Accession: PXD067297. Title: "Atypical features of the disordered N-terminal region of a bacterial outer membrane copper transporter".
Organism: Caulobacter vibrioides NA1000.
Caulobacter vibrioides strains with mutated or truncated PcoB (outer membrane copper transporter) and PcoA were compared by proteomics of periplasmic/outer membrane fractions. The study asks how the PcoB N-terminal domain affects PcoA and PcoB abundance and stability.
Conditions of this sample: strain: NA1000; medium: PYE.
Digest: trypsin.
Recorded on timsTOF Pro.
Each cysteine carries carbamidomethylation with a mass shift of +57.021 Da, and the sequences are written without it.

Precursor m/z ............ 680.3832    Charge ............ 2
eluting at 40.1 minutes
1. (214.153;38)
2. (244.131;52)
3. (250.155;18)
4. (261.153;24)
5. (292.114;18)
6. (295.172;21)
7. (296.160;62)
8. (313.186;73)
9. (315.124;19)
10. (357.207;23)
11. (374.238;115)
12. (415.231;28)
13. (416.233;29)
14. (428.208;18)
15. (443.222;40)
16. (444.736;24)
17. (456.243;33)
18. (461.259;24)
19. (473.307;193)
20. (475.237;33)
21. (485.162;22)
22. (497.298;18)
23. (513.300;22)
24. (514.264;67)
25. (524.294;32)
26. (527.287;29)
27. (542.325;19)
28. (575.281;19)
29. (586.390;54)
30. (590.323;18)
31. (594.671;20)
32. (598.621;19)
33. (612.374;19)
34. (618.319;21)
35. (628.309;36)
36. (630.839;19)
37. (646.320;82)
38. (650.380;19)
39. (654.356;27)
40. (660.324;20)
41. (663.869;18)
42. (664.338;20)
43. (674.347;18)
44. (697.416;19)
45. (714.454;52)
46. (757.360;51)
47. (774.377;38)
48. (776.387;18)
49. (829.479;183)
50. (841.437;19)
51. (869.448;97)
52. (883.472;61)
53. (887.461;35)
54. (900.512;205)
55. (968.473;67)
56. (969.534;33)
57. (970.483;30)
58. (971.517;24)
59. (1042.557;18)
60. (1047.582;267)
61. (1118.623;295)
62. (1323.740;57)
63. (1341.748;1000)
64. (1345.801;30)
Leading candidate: QIAFADQIVLNK (99%)
Mods: none | Molecular formula: C62H102N16O18 | Monoisotopic mass: 1358.7558 Da | Explained intensity: 55% | Bond coverage: 9 of 11 | Taxon: Caulobacter vibrioides | Neutral mass: 1358.752 Da | Specificity: one end was not made by the enzyme | Residues the ladder does not order: Q1-I2, N11-K12
Peaks accounted for:
261.15: y2
374.24: y3
473.31: y4
586.39: y5
714.45: y6
829.48: y7
900.51: y8
1047.58: y9
524.29: y9^2+
1118.62: y10
313.19: b3
646.32: b6
774.38: b7
887.46: b8
244.13: y2-NH3
357.21: y3-NH3
697.42: y6-NH3
883.47: y8-NH3
295.17: b3-H2O
296.16: b3-NH3
443.22: b4-NH3
514.26: b5-NH3
628.31: b6-H2O
757.36: b7-NH3
869.45: b8-H2O
214.15: a2
618.32: a6
456.24: int. DQIV